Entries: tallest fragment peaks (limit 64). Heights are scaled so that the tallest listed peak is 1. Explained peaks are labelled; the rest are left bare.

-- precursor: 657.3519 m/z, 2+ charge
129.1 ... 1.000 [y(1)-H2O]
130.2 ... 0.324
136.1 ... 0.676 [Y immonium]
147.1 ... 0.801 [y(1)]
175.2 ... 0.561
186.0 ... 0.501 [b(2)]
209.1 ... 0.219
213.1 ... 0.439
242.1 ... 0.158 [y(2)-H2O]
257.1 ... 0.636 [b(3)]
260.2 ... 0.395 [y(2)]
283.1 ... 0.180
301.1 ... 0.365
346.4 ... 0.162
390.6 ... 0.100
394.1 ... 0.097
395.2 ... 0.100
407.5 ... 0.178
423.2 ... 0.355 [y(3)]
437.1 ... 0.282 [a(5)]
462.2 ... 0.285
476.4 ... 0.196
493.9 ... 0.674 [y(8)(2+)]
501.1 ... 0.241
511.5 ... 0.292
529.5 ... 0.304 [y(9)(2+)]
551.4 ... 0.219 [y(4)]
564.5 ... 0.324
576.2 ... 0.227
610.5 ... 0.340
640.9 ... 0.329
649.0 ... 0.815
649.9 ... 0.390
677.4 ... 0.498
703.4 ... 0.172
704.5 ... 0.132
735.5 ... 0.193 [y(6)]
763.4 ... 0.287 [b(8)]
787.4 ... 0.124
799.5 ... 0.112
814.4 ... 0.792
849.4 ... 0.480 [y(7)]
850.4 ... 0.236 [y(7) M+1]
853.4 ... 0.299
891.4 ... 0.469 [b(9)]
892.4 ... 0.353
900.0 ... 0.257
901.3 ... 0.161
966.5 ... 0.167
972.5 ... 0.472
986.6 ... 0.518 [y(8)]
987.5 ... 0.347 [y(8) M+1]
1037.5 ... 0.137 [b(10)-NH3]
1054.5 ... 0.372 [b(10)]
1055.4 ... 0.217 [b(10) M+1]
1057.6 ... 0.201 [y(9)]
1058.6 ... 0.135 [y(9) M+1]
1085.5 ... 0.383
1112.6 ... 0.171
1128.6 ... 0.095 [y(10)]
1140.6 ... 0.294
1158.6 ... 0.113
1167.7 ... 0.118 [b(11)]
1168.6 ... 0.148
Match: ANAAHNALQYLK
Conf.: confident
Modified residues: none
Chemical formula: C58H92N18O17
Monoisotopic mass: 1312.6888 Da
Intensity explained: 48%
Backbone bonds with an ion: 9 of 11

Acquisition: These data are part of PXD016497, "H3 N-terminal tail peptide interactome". Species sampled: Xenopus laevis. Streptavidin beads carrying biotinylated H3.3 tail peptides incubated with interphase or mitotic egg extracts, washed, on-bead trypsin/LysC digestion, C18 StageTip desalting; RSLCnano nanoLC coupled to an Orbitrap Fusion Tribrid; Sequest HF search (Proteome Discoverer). Experimental condition: material: egg extract; extract: biotinylated H3.3 N-terminal tail peptide pull-down, streptavidin beads. Digestion: trypsin. Fragmentation used: HCD. MS2 resolution: low (0.5 m/z tolerance).